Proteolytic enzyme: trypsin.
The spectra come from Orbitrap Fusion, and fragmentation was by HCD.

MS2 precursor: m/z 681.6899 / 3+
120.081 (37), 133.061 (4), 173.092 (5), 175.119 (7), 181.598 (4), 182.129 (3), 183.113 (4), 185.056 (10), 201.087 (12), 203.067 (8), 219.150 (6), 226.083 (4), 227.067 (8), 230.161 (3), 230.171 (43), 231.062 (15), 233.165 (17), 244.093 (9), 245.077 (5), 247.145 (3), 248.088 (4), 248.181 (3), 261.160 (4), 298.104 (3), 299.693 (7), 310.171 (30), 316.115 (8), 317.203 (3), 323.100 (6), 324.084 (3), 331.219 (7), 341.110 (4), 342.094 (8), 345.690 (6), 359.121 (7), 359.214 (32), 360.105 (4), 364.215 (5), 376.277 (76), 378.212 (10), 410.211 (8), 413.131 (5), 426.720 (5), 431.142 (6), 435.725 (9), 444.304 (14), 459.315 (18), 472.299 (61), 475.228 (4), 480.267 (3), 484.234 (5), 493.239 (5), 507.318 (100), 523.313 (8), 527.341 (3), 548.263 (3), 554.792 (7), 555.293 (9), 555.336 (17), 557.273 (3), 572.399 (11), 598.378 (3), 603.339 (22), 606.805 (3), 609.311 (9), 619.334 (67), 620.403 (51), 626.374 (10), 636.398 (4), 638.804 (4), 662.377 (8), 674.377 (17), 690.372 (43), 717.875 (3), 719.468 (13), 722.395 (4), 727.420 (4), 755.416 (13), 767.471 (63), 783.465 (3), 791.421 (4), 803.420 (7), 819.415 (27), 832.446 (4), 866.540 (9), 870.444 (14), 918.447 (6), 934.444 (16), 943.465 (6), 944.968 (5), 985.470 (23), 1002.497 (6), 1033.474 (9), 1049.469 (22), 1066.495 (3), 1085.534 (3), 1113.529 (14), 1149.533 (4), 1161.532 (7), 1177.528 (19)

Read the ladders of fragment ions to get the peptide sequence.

Precursor m/z 681.6899, charge 3+, neutral mass 2042.048 Da.

The y ladder begins at 19.018 (water plus a proton) and is read from the C-terminus:
y1 376.277: +357.259 = K(+229.16)
y2 507.318: +131.041 = M
y3 620.403: +113.085 = L/I
y4 767.471: +147.068 = F
y5 866.540: +99.069 = V
Step from the final y ion to the whole peptide (MH+): 1176.52 = an unresolved gap

b series, reading in from the N-terminus, initial value a proton (1.007):
b1 359.214: +358.207 = E with the terminal +229.16
b2 472.299: +113.085 = L/I
b3 619.334: +147.035 = M(+15.99)
b4 690.372: +71.038 = A
b5 819.415: +129.043 = E
b6 934.444: +115.029 = D
b7 1049.469: +115.025 = D
b8 1177.528: +128.059 = Q

We match the spectrum to [+229.1629]-EIM[+15.9949]AEDDQVFLMK[+229.1629], calculated mass 2042.047 Da. These steps cannot tell L from I.

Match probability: 0.99
Fragment matches: 120.08 is immonium F, 173.09 is int AE-CO, 201.09 is int AE, 203.07 is int DD-CO, 219.15 is int VF-CO, 227.07 is int ED-H2O, 230.17 is cleaved tag, 231.06 is int DD, 233.17 is int FL-CO, 244.09 is int DQ, 245.08 is int ED, 247.15 is int VF, 261.16 is int FL, 298.10 is int AED-H2O, 316.12 is int AED, 331.22 is a1, 342.09 is int EDD-H2O, 359.12 is int DDQ, 359.21 is b1, 360.11 is int EDD, 376.28 is y1, 431.14 is int AEDD, 444.30 is a2, 472.30 is b2, 507.32 is y2, 555.34 is b3-CH4SO, 619.33 is b3, 620.40 is y3, 626.37 is b4-CH4SO, 662.38 is a4, 690.37 is b4, 755.42 is b5-CH4SO, 767.47 is y4, 791.42 is a5, 819.42 is b5, 866.54 is y5, 870.44 is b6-CH4SO, 934.44 is b6, 985.47 is b7-CH4SO, 1049.47 is b7, 1113.53 is b8-CH4SO, 1149.53 is a8, 1177.53 is b8